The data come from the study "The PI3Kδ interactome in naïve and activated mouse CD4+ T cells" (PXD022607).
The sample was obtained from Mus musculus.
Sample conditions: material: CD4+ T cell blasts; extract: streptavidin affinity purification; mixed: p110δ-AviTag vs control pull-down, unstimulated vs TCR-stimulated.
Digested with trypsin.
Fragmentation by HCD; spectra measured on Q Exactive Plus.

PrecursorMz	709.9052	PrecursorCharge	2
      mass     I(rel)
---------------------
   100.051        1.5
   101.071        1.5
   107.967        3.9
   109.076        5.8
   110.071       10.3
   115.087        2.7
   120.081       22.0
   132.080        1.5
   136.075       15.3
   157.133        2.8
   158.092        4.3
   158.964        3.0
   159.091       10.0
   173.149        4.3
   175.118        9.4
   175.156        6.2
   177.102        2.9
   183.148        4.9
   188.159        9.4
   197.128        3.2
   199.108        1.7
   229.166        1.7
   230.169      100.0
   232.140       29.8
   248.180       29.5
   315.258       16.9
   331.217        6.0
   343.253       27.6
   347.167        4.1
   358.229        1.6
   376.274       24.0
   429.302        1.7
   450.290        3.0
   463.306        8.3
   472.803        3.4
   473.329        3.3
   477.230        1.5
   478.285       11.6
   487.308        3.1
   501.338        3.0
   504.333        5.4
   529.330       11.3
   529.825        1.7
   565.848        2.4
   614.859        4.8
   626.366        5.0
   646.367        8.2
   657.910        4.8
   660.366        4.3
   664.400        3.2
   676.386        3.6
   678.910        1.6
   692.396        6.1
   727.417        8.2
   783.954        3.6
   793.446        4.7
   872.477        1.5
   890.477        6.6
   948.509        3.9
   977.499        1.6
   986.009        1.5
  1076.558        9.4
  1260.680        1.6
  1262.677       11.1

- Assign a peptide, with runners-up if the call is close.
  1) [TMT6plex]-LWYTYSK[TMT6plex] (99%)

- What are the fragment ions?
  376.274: y1
463.306: y2
626.366: y3
727.417: y4
890.477: y5
1076.558: y6
343.253: b1
529.330: b2
692.396: b3
793.446: b4
872.477: y5-H2O
315.258: a1
501.338: a2
664.400: a3
136.075: Imm-Y
159.091: Imm-W
230.169: intact tag

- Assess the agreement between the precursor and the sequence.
  Calculated m/z: 709.9078; error: -3.7 ppm.

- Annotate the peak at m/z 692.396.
  m/z 692.396 is labelled b3, which refers to the first 3 residues (LWY), charge 1+.

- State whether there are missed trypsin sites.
  Zero.

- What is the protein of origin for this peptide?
  Granzyme G (Gzmg, P13366), residues 178 to 184.